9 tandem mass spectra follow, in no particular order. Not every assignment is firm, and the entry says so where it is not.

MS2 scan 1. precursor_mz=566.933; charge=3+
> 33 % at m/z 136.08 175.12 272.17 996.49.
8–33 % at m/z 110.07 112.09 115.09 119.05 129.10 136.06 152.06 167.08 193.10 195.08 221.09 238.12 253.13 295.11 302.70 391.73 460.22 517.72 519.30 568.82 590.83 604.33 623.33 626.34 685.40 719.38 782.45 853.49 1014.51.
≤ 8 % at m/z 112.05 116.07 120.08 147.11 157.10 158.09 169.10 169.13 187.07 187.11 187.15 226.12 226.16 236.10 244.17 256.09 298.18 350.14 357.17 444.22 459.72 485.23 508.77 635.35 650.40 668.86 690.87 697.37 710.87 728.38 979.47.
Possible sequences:
#1 YGEAPVRTS[Phospho]LTGPDR (about even, 45%)
#2 YGEAPVRTSLT[Phospho]GPDR (less likely, 30%)
#3 YGEAPVRT[Phospho]SLTGPDR (less likely, 15%)
The site of the modification is ambiguous.
From protein: Adenylate cyclase (cr-1, Q01631)
Location: 436-450
Observed mass: 1697.777 Da
Ion assignments, assuming the first: imm. R-NH3 = 112.09, imm. Y = 136.08, y(1)-NH3 = 158.09, y(1) = 175.12, a(2) = 193.10, b(2) = 221.09, b(3) = 350.14, y(4) = 444.22, y(11)-H3PO4 2+ = 590.83, y(12)-H3PO4 2+ = 626.34, y(13)-H3PO4 2+ = 690.87, y(14)-H3PO4 2+ = 719.38

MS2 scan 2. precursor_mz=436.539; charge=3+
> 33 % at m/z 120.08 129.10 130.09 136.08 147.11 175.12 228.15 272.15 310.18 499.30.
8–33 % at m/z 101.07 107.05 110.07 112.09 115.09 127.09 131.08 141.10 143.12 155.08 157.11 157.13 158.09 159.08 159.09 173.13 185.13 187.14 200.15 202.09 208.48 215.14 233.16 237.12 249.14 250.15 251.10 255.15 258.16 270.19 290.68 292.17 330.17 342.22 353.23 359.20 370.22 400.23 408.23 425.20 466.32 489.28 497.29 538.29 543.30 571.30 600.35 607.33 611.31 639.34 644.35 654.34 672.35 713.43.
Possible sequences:
#1 RAPT[Phospho]YTLDYK (almost certain, 98%)
Modified residues: phosphorylation on T4
Bond coverage: 6 of 9
From protein: Uncharacterized protein (NCU01297, Q1K7W7)
Location: 82-91
Observed mass: 1306.595 Da
Ion assignments: imm. R-NH3 = 112.09, y(1)-H2O = 129.10, y(1)-NH3 = 130.09, imm. Y = 136.08, y(1) = 147.11, a(2) = 200.15, b(2) = 228.15, y(2)-H2O = 292.17, y(2) = 310.18, TLD internal = 330.17, b(4)-H3PO4 = 408.23, y(3) = 425.20, y(4) = 538.29, b(5)-H3PO4 = 571.30, y(5) = 639.34, b(6)-H3PO4 = 672.35

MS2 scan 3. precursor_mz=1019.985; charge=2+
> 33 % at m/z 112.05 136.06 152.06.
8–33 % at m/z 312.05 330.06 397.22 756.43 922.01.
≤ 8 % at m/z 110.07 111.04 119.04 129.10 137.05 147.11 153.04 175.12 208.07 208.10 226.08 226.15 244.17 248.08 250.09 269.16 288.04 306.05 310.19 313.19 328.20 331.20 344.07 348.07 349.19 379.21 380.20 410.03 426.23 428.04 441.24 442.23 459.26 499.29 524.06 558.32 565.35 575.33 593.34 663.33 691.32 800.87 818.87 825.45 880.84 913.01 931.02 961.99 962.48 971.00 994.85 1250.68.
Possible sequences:
#1 KAQS[Phospho]PVPEAKS[Phospho]PTVQSPK (highly likely, 90%)
Modified residues: phosphorylation on S4 and phosphorylation on S11
Bond coverage: 8 of 17
From protein: S-adenosyl-L-methionine-dependent methyltransferase (NCU05832, V5IMW3)
Location: 8-25
Observed mass: 2037.955 Da
Ion assignments: y(1)-H2O = 129.10, y(1) = 147.11, y(2)-H2O = 226.15, y(2) = 244.17, b(3)-H2O = 310.19, y(3)-H2O = 313.19, b(3) = 328.20, y(3) = 331.20, b(4)-H3PO4 = 397.22, y(4)-H2O = 441.24, y(4)-NH3 = 442.23, y(4) = 459.26, y(5) = 558.32, b(6)-H3PO4 = 593.34, a(6) = 663.33, b(6) = 691.32, y(7) = 756.43, y(8)-H3PO4 = 825.45, parent-H3PO4 2+ = 971.00, y(12)-H3PO4 = 1250.68

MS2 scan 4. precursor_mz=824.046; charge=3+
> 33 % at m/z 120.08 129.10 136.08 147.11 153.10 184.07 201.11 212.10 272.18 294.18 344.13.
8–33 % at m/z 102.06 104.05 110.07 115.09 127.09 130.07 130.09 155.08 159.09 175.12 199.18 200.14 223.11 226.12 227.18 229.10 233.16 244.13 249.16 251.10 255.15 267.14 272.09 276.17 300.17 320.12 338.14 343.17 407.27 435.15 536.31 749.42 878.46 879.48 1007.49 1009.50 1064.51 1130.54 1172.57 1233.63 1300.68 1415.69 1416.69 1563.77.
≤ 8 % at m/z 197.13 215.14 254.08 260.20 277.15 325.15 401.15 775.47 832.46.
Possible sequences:
#1 GGPMDSSYLFDKYMENVELFK (almost certain, 99%)
Modified residues: none
Bond coverage: 12 of 20
From protein: Carbamoyl phosphate synthase arginine-specific small chain (arg-2, P22572)
Location: 398-418
Observed mass: 2469.116 Da
Ion assignments: imm. E = 102.06, imm. M = 104.05, imm. F = 120.08, y(1)-H2O = 129.10, y(1)-NH3 = 130.09, imm. Y = 136.08, y(1) = 147.11, b(3) = 212.10, y(2)-H2O = 276.17, y(2)-NH3 = 277.15, y(2) = 294.18, SSY-H2O internal = 320.12, ENV-H2O internal = 325.15, SSY internal = 338.14, ENV internal = 343.17, PMD internal = 344.13, GPMD internal = 401.15, y(3) = 407.27, y(4) = 536.31, y(6) = 749.42, y(7) = 878.46, y(8) = 1009.50, y(17) 2+ = 1064.51, y(9) = 1172.57, y(10) = 1300.68, y(11) = 1415.69, y(11) isotope = 1416.69

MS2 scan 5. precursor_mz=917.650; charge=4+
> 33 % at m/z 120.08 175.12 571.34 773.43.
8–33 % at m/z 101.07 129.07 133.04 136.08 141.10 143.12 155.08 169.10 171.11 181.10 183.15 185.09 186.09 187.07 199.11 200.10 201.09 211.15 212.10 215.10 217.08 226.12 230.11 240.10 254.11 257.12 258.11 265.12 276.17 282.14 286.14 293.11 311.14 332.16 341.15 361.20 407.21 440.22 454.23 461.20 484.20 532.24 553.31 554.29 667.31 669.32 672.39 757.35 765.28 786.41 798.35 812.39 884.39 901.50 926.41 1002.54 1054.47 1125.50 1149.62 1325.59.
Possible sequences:
#1 QGS[Phospho]TTNLQGAAGNSTDTPTTC[Carbamidomethyl]TNC[Carbamidomethyl]FTQTTPLWR (about even, 45%)
#2 QGSTT[Phospho]NLQGAAGNSTDTPTTC[Carbamidomethyl]TNC[Carbamidomethyl]FTQTTPLWR (less likely, 25%)
#3 QGST[Phospho]TNLQGAAGNSTDTPTTC[Carbamidomethyl]TNC[Carbamidomethyl]FTQTTPLWR (less likely, 20%)
The site of the modification is ambiguous.
From protein: Nitrogen catabolic enzyme regulatory protein (nit-2, P19212)
Location: 723-755
Observed mass: 3666.571 Da
Ion assignments, assuming the first: a(1) = 101.07, imm. F = 120.08, imm. C(cam) = 133.04, y(1) = 175.12, b(2) = 186.09, GAA internal = 200.10, QGA internal = 257.12, y(2) = 361.20, y(4) = 571.34, y(5) = 672.39, b(7)-NH3 = 765.28, y(6) = 773.43, b(8)-H3PO4 = 812.39, y(7) = 901.50, y(8) = 1002.54, y(9) = 1149.62

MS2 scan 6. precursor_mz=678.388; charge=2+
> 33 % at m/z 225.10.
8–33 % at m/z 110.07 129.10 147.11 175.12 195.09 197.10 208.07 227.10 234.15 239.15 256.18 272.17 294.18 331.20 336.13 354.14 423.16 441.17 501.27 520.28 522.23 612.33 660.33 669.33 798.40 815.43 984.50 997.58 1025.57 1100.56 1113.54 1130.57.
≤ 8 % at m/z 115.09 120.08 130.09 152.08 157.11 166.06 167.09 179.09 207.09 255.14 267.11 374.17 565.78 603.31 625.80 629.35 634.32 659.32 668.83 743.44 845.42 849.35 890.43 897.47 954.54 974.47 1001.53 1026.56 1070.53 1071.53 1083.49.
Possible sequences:
#1 RIISATTPGGAPSK (highly likely, 90%)
Modified residues: none
Bond coverage: 6 of 13
From protein: Acetyl-CoA carboxylase (NCU08535, Q7SBL5)
Location: 2161-2174
Observed mass: 1354.761 Da
Ion assignments: y(1)-H2O = 129.10, y(1)-NH3 = 130.09, y(1) = 147.11, y(2) = 234.15, y(3) = 331.20, b(7) = 743.44, y(9)-NH3 = 798.40, y(9) = 815.43, b(10) = 954.54, a(11) = 997.58, b(11) = 1025.57

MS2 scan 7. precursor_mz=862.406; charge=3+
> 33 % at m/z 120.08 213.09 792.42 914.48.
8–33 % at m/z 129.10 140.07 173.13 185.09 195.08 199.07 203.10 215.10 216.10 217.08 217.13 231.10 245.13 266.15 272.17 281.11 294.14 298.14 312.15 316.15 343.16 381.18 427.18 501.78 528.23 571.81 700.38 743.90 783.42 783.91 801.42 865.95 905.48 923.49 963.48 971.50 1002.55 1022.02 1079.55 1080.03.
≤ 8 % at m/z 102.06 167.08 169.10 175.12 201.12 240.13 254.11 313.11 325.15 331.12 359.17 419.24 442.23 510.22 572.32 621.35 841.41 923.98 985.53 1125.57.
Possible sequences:
#1 ETVDTNPFPSSAVAS[Phospho]PTTAGRFPR (almost certain, 98%)
Modified residues: phosphorylation on S15
Bond coverage: 7 of 23
From protein: GYF domain-containing protein (NCU09657, Q7S266)
Location: 251-274
Observed mass: 2584.196 Da
Ion assignments: a(1) = 102.06, imm. F = 120.08, PS-H2O internal = 167.08, TV-CO internal = 173.13, y(1) = 175.12, PS internal = 185.09, DT-H2O internal = 199.07, TV internal = 201.12, a(2) = 203.10, b(2)-H2O = 213.09, VD internal = 215.10, TN internal = 216.10, DT internal = 217.08, PF-CO internal = 217.13, b(2) = 231.10, PF internal = 245.13, y(2) = 272.17, TVD-H2O internal = 298.14, b(3)-H2O = 312.15, DTN-H2O internal = 313.11, TVD internal = 316.15, DTN internal = 331.12, PSSA internal = 343.16, NPF internal = 359.17, y(3) = 419.24, b(4)-H2O = 427.18, PSSAV internal = 442.23, y(9) 2+ = 501.78, b(5)-H2O = 528.23, y(11)-H3PO4 2+ = 571.81, y(12)-H3PO4 2+ = 621.35, y(14)-H3PO4 2+ = 700.38, y(15)-H3PO4 2+ = 743.90, y(16)-H3PO4 2+ = 792.42, y(16) 2+ = 841.41, y(17)-H3PO4 2+ = 865.95, y(18)-H3PO4 2+ = 914.48, y(18) 2+ = 963.48, y(19)-H3PO4 2+ = 971.50, y(9)-NH3 = 985.53, y(9) = 1002.55, y(20)-H3PO4 2+ = 1022.02, y(21)-H3PO4 2+ = 1079.55

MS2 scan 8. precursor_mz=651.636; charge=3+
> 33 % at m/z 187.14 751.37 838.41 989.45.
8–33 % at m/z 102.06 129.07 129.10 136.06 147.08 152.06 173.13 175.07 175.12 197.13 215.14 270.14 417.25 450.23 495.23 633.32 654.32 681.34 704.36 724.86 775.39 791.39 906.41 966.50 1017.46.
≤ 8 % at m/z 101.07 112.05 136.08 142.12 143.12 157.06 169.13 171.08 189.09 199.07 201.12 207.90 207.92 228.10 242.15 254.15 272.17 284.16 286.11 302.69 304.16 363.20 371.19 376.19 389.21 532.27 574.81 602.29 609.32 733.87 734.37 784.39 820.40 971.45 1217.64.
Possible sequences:
#1 SSLTSGSSS[Phospho]IKSPGFSTSR (more likely than not, 75%)
#2 SSLTSGSS[Phospho]SIKSPGFSTSR (less likely, 5%)
#3 SSLTS[Phospho]GSSSIKSPGFSTSR (less likely, 5%)
#4 SSLTSGS[Phospho]SSIKSPGFSTSR (less likely, 5%)
The site of the modification is ambiguous.
From protein: DUF1688-domain-containing protein (NCU01240, V5IMX0)
Location: 25-43
Observed mass: 1951.886 Da
Ion assignments, assuming the first: a(2) = 147.08, b(2)-H2O = 157.06, b(2) = 175.07, y(1) = 175.12, b(3)-H2O = 270.14, y(3) = 363.20, b(4)-H2O = 371.19, y(7) 2+ = 376.19, b(4) = 389.21, y(4) = 450.23, y(11)-H3PO4 2+ = 574.81, y(6) = 654.32, y(15)-H3PO4 2+ = 733.87, y(15)-H3PO4 2+ isotope = 734.37, y(7) = 751.37, y(16)-H3PO4 2+ = 784.39, y(8)-H2O = 820.40, y(8) = 838.41, y(9) = 966.50

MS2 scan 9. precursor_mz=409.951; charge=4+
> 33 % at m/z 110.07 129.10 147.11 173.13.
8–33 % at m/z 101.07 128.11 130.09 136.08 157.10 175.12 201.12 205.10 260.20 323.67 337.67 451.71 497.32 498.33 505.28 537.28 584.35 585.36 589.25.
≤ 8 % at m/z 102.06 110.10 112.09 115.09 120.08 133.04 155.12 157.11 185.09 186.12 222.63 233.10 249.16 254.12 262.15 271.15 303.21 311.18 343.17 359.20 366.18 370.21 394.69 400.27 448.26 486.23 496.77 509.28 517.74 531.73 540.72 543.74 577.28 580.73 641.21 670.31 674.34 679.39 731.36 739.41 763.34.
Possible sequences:
#1 TVPGRPEHGGNC[Carbamidomethyl]DIK (highly likely, 90%)
Modified residues: carbamidomethylation on C12
Bond coverage: 5 of 14
From protein: Formamidase (NCU02361, V5IMK5)
Location: 244-258
Observed mass: 1635.775 Da
Ion assignments: imm. E = 102.06, imm. H = 110.07, imm. R-NH3 = 112.09, y(1)-H2O = 129.10, y(1)-NH3 = 130.09, imm. C(cam) = 133.04, y(1) = 147.11, a(2) = 173.13, b(2) = 201.12, y(2) = 260.20, PGR internal = 311.18, PGRPE internal = 537.28, y(12) 2+ = 670.31, PGRPEH internal = 674.34, y(7) = 763.34

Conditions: The sample originates from Neurospora crassa. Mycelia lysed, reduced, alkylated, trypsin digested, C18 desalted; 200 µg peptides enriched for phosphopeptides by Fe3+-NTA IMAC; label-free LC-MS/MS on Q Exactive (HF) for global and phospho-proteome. The protease here was trypsin.